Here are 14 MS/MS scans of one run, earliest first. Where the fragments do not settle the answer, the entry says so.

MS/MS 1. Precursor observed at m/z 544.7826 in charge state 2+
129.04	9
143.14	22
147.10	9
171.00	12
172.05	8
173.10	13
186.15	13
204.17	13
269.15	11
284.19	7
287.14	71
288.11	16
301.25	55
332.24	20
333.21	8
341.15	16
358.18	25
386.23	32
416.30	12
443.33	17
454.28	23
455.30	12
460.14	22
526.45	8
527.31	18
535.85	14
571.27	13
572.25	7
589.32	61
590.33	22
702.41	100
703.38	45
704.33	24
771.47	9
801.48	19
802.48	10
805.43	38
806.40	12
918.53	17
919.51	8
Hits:
1) GIITNEEGQK (confidence 0.99)
Modified residues: none | Chemical formula: C45H77N13O18 | Intensity explained: 24% | Bond coverage: 6 of 9 | Species: Ruminiclostridium cellulolyticum | Residues whose order the peaks leave open: G1-I2, G8-Q9
Marked peaks:
mz,ion
147.10,y1
332.24,y3
590.33,y5
704.33,y6
805.43,y7
918.53,y8
284.19,b3
443.33,y4-H2O
143.14,a2
535.85,parent-H2O^2
806.40,y7 13C
919.51,y8 13C

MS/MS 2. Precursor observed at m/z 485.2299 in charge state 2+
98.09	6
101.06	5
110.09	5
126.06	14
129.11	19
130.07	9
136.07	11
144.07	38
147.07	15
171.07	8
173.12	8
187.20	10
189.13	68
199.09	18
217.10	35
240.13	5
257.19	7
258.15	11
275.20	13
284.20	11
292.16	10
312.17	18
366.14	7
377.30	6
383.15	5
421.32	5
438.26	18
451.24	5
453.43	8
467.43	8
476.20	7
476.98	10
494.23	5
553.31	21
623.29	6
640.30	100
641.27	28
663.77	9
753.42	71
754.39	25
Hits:
1) DTLSN(deam)YQK (confidence 0.98)
Modified residues: deamidation on N5 | Chemical formula: C41H64N10O17 | Intensity explained: 73% | Bond coverage: 6 of 7 | Species: Ruminiclostridium cellulolyticum | Residues whose order the peaks leave open: D1-T2
Marked peaks:
mz,ion
147.07,y1
275.20,y2
438.26,y3
553.31,y4
640.30,y5
753.42,y6
377.30,y6^2
217.10,b2
129.11,y1-H2O
257.19,y2-H2O
258.15,y2-NH3
421.32,y3-NH3
623.29,y5-NH3
199.09,b2-H2O
312.17,b3-H2O
189.13,a2
476.20,parent-H2O^2
136.07,imm Y
641.27,y5 13C
754.39,y6 13C

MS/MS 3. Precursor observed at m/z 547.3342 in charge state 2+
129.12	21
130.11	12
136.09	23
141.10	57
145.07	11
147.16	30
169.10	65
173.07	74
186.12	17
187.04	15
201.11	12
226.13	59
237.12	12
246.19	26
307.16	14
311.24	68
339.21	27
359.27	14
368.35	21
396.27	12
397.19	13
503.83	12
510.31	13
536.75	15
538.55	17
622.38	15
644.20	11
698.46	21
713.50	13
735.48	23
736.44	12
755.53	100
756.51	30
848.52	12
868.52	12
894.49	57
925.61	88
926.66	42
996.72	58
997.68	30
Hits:
1) PAGIGPEIIVK (confidence 0.99)
Modified residues: none | Chemical formula: C51H88N12O14 | Intensity explained: 71% | Bond coverage: 9 of 10 | Species: Ruminiclostridium cellulolyticum | Residues whose order the peaks leave open: P6-E7
Marked peaks:
mz,ion
147.16,y1
246.19,y2
359.27,y3
698.46,y6
755.53,y7
868.52,y8
925.61,y9
996.72,y10
169.10,b2
226.13,b3
339.21,b4
396.27,b5
622.38,b7
735.48,b8
848.52,b9
129.12,y1-H2O
141.10,a2
311.24,a4
538.55,parent-H2O^2
736.44,b8 13C
756.51,y7 13C
926.66,y9 13C
997.68,y10 13C

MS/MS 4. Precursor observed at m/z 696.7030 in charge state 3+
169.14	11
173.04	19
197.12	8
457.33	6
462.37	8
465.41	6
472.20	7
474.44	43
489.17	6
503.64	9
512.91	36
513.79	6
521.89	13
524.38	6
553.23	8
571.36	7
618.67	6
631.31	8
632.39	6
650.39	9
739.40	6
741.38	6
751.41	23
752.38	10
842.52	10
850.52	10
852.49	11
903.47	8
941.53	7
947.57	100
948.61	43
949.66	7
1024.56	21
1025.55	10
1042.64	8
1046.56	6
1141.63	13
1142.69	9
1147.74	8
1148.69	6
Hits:
1) TANGKPGDTVTVPVTFADVAK (confidence 0.99)
Modified residues: none | Chemical formula: C92H150N24O31 | Intensity explained: 79% | Bond coverage: 10 of 20 | Species: Ruminiclostridium cellulolyticum | Residues whose order the peaks leave open: T1-A2, N3-K5, P6-D8, F16-K21
Marked peaks:
mz,ion
650.39,y6
751.41,y7
850.52,y8
947.57,y9
474.44,y9^2
1046.56,y10
1147.74,y11
173.04,b2
472.20,b5
741.38,b8
842.52,b9
941.53,b10
1042.64,b11
521.89,b11^2
1141.63,b12
571.36,b12^2
462.37,b10-H2O^2
1024.56,b11-H2O
512.91,b11-H2O^2
752.38,y7 13C
948.61,y9 13C
1025.55,b11-H2O 13C
1142.69,b12 13C
1148.69,y11 13C

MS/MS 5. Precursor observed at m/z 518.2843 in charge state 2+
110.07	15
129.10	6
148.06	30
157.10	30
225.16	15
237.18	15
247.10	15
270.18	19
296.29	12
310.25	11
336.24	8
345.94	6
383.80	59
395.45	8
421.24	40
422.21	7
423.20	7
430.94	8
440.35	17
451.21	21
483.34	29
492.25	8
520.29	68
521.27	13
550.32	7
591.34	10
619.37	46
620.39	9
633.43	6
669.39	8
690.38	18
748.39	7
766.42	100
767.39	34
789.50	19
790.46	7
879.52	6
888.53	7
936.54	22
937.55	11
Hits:
1) VGLPWHVVE (confidence 0.99)
Modified residues: none | Chemical formula: C50H74N12O12 | Intensity explained: 60% | Bond coverage: 8 of 8 | Species: Ruminiclostridium cellulolyticum | Residues whose order the peaks leave open: none
Marked peaks:
mz,ion
148.06,y1
247.10,y2
483.34,y4
669.39,y5
766.42,y6
383.80,y6^2
879.52,y7
440.35,y7^2
936.54,y8
157.10,b2
270.18,b3
690.38,b6
345.94,b6^2
789.50,b7
395.45,b7^2
888.53,b8
748.39,y6-H2O
129.10,a2
110.07,imm H
767.39,y6 13C
790.46,b7 13C
937.55,y8 13C

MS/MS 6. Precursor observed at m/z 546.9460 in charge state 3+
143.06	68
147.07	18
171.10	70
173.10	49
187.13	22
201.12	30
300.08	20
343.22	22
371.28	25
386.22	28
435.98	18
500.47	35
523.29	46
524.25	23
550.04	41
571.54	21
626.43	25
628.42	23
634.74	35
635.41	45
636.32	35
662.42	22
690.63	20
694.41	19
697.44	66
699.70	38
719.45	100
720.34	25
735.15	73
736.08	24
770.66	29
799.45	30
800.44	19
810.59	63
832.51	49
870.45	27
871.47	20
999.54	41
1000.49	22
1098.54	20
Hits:
1) VAAEGLVEAYIHGD(-h2o)GR (confidence 0.85)
Modified residues: dehydration on D14 | Chemical formula: C72H111N21O23 | Intensity explained: 53% | Bond coverage: 11 of 15 | Species: Ruminiclostridium cellulolyticum | Residues whose order the peaks leave open: G5-L6, G13-R16
Marked peaks:
mz,ion
386.22,y4
523.29,y5
636.32,y6
799.45,y7
870.45,y8
435.98,y8^2
999.54,y9
500.47,y9^2
1098.54,y10
550.04,y10^2
634.74,y12^2
699.70,y13^2
735.15,y14^2
770.66,y15^2
171.10,b2
371.28,b4
690.63,y13-H2O^2
143.06,a2
343.22,a4
800.44,y7 13C
1000.49,y9 13C

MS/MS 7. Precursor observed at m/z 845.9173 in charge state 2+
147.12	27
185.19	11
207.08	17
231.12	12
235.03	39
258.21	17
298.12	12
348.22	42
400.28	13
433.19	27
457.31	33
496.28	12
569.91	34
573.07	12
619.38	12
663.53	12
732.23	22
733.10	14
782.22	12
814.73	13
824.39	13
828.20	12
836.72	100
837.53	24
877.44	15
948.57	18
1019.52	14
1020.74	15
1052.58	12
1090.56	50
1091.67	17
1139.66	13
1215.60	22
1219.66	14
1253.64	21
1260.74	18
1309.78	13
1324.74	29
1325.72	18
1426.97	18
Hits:
1) IN(deam)DSGLAATDLWSAQK (confidence 0.95)
Modified residues: deamidation on N2 | Chemical formula: C73H115N19O27 | Intensity explained: 38% | Bond coverage: 7 of 15 | Species: Ruminiclostridium cellulolyticum | Residues whose order the peaks leave open: I1-S4, G5-L6, T9-L11, S13-Q15
Marked peaks:
mz,ion
147.12,y1
433.19,y4
619.38,y5
948.57,y8
1019.52,y9
1090.56,y10
1260.74,y12
258.21,y2-NH3
732.23,y6 or y14^2
836.72,parent-H2O^2
1091.67,y10 13C

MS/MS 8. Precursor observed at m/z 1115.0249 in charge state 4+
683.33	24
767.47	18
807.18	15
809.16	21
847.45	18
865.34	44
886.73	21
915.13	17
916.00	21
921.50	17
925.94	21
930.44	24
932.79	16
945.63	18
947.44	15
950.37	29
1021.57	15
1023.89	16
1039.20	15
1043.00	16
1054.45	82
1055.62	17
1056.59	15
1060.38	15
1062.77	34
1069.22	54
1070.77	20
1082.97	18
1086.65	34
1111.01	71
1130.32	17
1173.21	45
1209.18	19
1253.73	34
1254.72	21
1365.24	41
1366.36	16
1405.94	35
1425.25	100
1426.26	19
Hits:
1) DQPNTSMSRYDANKPATYAPEFQDPSKYPSPLDTSQPVGR picked at isotope +1 (confidence 0.50)
Marked peaks:
mz,ion
1253.73,y12
1173.21,y21^2
950.37,y26^3
1254.72,y12 13C

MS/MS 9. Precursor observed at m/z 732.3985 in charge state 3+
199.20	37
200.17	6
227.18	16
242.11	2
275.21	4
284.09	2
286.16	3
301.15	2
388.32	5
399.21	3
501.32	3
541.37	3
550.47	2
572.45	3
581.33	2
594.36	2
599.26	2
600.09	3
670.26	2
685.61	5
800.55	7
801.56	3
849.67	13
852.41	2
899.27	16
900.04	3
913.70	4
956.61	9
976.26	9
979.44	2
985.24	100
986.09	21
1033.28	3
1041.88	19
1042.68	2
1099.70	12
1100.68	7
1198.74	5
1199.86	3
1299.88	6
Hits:
1) LLGDVN(-nh3)GDETVDAIDLAILKK (confidence 0.65)
Marked peaks:
mz,ion
275.21,y2
388.32,y3
501.32,y4
572.45,y5
685.61,y6
800.55,y7
913.70,y8
1099.70,y10
550.47,y10^2
1198.74,y11
600.09,y11^2
1299.88,y12
849.67,y16^2
899.27,y17^2
956.61,y18^2
985.24,y19^2
1041.88,y20^2
227.18,b2
284.09,b3
399.21,b4
541.37,y10-H2O^2
976.26,y19-H2O^2
979.44,b10-H2O
199.20,a2
801.56,y7 13C
1100.68,y10 13C
1199.86,y11 13C

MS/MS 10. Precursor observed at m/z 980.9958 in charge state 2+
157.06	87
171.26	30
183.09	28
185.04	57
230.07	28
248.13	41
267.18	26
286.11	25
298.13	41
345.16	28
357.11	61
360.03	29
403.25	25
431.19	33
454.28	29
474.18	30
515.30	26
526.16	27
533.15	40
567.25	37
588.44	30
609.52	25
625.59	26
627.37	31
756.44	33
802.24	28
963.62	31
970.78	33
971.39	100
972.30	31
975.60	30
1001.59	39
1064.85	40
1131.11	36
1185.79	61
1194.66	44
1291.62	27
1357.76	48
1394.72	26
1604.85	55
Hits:
1) AIGDPLSIDTKFVALGDND (confidence 0.90)
Modified residues: none | Chemical formula: C86H137N21O31 | Intensity explained: 42% | Bond coverage: 8 of 18 | Species: Ruminiclostridium cellulolyticum | Residues whose order the peaks leave open: A1-I2, G3-D4, S7-I8, D9-V13, L15-D17, N18-D19
Marked peaks:
mz,ion
248.13,y2
533.15,y5
1194.66,y11
1394.72,y13
1604.85,y15
185.04,b2
357.11,b4
454.28,b5
567.25,b6
1357.76,b13
230.07,y2-H2O
345.16,y3-H2O
403.25,y4-NH3
515.30,y5-H2O
157.06,a2

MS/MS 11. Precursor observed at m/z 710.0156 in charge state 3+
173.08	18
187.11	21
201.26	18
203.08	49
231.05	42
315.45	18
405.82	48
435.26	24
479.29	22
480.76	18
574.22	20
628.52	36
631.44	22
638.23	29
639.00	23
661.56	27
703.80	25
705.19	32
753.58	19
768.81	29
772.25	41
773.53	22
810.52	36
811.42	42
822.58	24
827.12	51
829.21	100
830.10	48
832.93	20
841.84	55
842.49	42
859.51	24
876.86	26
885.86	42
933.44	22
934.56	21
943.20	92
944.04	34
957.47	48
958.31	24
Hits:
1) SGVDLDGN(deam)GGKAVFPYDFLR (confidence 0.70)
Marked peaks:
mz,ion
435.26,y3
810.52,y6
405.82,y6^2
957.47,y7
479.29,y7^2
628.52,y10^2
829.21,y15^2
885.86,y16^2
943.20,y17^2
958.31,y7 13C

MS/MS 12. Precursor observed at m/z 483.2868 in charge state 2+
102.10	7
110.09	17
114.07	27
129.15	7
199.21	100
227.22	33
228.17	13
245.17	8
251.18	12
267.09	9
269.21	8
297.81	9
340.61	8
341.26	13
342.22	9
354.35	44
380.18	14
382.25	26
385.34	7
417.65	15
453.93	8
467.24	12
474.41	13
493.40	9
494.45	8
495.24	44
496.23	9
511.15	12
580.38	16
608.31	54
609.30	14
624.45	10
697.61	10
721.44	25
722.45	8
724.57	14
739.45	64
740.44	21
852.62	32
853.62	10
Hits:
1) ILDIEHLL (confidence 0.99)
Modified residues: none | Chemical formula: C45H76N10O13 | Intensity explained: 53% | Bond coverage: 5 of 7 | Species: Ruminiclostridium cellulolyticum | Residues whose order the peaks leave open: I4-E5
Marked peaks:
mz,ion
245.17,y2
382.25,y3
624.45,y5
739.45,y6
852.62,y7
227.22,b2
342.22,b3
721.44,b6
114.07,y1-H2O
493.40,y4-H2O
199.21,a2
474.41,parent-H2O^2
110.09,imm H
722.45,b6 13C
740.44,y6 13C
853.62,y7 13C

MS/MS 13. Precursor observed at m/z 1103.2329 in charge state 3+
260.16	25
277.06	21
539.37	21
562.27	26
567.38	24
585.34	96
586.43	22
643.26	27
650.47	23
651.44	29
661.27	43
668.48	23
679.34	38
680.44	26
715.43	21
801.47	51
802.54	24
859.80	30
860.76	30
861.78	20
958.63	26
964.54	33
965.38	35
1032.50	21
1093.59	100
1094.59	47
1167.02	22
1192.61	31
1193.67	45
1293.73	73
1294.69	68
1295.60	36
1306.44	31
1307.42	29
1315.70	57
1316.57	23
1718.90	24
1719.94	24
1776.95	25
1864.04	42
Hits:
1) FEDSTVPTVLGVTVSGPNTLTVEYSEPVQ(deam)LK (confidence 0.85)
Modified residues: deamidation on Q29 | Chemical formula: C148H235N33O52 | Intensity explained: 68% | Bond coverage: 12 of 30 | Species: Ruminiclostridium cellulolyticum | Residues whose order the peaks leave open: F1-E2, D3-V6, P7-V9, L10-V12, T13-G16, P17-L20, S25-E26, P27-Q29, L30-K31
Marked peaks:
mz,ion
260.16,y2
585.34,y5
801.47,y7
964.54,y8
1093.59,y9
1192.61,y10
1293.73,y11
1718.90,y15
859.80,y15^2
1032.50,y19^2
1167.02,y22^2
1315.70,y25^2
277.06,b2
679.34,b6
567.38,y5-H2O
1306.44,y25-H2O^2
562.27,b5-H2O
661.27,b6-H2O
958.63,b9-H2O
586.43,y5 13C
802.54,y7 13C
1094.59,y9 13C
1294.69,y11 13C
1719.94,y15 13C

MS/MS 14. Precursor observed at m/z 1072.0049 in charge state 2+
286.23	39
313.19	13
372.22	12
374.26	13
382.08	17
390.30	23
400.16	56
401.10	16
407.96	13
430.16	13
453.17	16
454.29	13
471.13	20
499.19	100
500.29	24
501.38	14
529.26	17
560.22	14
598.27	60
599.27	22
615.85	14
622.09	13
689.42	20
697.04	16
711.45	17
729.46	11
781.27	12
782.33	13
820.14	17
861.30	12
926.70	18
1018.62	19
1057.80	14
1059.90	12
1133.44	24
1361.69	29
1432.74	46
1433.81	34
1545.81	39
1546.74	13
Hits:
1) (fo)-EGANVVIADIDEEAGLENEK (confidence 0.90)
Modified residues: formylation on the N-terminus | Chemical formula: C89H143N23O38 | Intensity explained: 69% | Bond coverage: 10 of 19 | Species: Ruminiclostridium cellulolyticum | Residues whose order the peaks leave open: E1-A3, D9-I10, E12-A14, G15-E17, N18-K20
Marked peaks:
mz,ion
390.30,y3
689.42,y6
1018.62,y9
1133.44,y10
1361.69,y12
1432.74,y13
1545.81,y14
286.23,b3
400.16,b4
499.19,b5
598.27,b6
711.45,b7
782.33,b8
382.08,b4-H2O
372.22,a4 or y3-H2O
401.10,b4 13C
500.29,b5 13C
599.27,b6 13C
1433.81,y13 13C
1546.74,y14 13C

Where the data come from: Cell pellets lysed in SDS/DTT buffer at 60 °C, TCA/acetone precipitation, filter-aided sample preparation with Trypsin/LysC digestion; 2D-LC-MS/MS, label-free, on an Orbitrap instrument. Sample conditions: organism: Ruminiclostridium cellulolyticum + Desulfovibrio vulgaris + Methanospirillum hungatei + Methanosaeta concilii; strain: H10 + Hildenborough + JF-1 + GP6; material: cells (quad-culture cell pellet); medium: modified VM medium with 10 g/L cellulose. Cleaved with trypsin. MS2 spectra: HCD, acquired on LTQ Orbitrap Elite. Fragments were measured at unit resolution, so match them within 0.5 m/z.